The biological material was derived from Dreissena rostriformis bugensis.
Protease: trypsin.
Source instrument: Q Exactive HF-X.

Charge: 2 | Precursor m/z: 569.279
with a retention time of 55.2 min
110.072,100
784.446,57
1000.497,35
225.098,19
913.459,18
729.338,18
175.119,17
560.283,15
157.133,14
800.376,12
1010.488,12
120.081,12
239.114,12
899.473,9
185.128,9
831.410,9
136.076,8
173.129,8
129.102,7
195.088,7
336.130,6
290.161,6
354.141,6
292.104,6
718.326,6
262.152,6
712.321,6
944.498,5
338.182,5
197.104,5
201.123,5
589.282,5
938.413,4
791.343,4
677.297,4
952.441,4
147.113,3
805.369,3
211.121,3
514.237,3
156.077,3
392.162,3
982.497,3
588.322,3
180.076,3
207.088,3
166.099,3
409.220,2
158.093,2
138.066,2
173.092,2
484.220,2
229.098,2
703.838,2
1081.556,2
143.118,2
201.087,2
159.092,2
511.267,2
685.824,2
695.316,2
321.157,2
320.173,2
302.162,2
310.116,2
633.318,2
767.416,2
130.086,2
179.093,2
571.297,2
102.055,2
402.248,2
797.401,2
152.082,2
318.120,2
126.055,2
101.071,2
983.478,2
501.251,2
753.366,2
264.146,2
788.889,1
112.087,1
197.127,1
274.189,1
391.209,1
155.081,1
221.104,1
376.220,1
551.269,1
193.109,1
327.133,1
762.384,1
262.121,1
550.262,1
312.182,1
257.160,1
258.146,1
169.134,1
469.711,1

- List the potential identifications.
  HSLAPMYYR [99%]

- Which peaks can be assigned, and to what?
  110.072 is Imm-H, 1000.497 is y(8)+, 225.098 is b(2)+, 913.459 is y(7)+, 729.338 is y(5)+, 175.119 is y(1)+, 157.133 is internal LA-CO, 800.376 is b(7)+, 185.128 is internal LA, 136.076 is Imm-Y, 173.129 is internal SL-CO, 338.182 is b(3)+, 197.104 is a(2)+, 201.123 is internal SL, 392.162 is internal PMY, 207.088 is b(2)-H2O+, 409.220 is b(4)+, 158.093 is y(1)-NH3+, 484.220 is y(3)-NH3+, 229.098 is internal PM, 321.157 is y(2)-NH3+, 320.173 is b(3)-H2O+, 501.251 is y(3)+, 112.087 is Imm-R-NH3, 391.209 is b(4)-H2O+, 327.133 is internal YY

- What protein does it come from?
  small monomeric GTPase (DPMN_187821, A0A9D4DSA8, Dreissena polymorpha), residues 84 to 92; the same sequence is also encoded elsewhere (other genes: 1).